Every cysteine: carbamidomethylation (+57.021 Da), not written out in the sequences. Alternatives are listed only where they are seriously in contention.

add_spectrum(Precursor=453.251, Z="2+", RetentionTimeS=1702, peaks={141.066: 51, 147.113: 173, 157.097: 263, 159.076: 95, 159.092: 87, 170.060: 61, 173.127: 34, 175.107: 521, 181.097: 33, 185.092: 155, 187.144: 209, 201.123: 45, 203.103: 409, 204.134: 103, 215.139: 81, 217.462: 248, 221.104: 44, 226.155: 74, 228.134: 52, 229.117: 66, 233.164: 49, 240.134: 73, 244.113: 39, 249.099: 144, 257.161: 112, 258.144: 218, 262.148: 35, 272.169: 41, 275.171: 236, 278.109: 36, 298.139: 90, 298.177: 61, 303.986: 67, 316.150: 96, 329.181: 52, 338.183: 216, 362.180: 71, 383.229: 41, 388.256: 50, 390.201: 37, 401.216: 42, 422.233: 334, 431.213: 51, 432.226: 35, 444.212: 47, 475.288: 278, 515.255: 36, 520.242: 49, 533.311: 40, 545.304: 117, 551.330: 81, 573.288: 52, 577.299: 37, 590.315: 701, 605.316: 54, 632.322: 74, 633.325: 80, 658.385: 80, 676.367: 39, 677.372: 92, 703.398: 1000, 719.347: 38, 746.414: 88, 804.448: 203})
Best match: TTLDSIQK
Posterior probability: 99%
Chemical formula: C38H68N10O15
Calculated mass: 904.4866 Da
Matched intensity: 60%
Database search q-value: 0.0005
Measured neutral mass: 904.487 Da
Order not fixed by the main ion series: none
Explained peaks: 703.398 (y6), 590.315 (y5), 175.107 (a2), 203.103 (b2), 475.288 (y4), 275.171 (y2), 258.144 (y2-NH3), 187.144 (internal-TL-CO), 804.448 (y7), 147.113 (y1), 185.092 (b2-H2O), 257.161 (y2-H2O), 316.150 (internal-LDS), 298.139 (internal-LDS-H2O), 215.139 (internal-TL), 229.117 (internal-LD), 298.177 (b3-H2O), 329.181 (internal-SIQ), 573.288 (y5-NH3), 431.213 (b4), 388.256 (y3), 444.212 (internal-DSIQ), 201.123 (internal-SI), 173.127 (internal-SI-CO)

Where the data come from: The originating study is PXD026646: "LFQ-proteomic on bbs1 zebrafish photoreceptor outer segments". Species: Danio rerio. Sample conditions: material: photoreceptor outer segments (retina); genotype: bbs1 knockout; time: adult, 5 months; extract: sucrose gradient enriched outer segments. The digesting enzyme was trypsin. How were the spectra acquired? On Q Exactive HF, using HCD.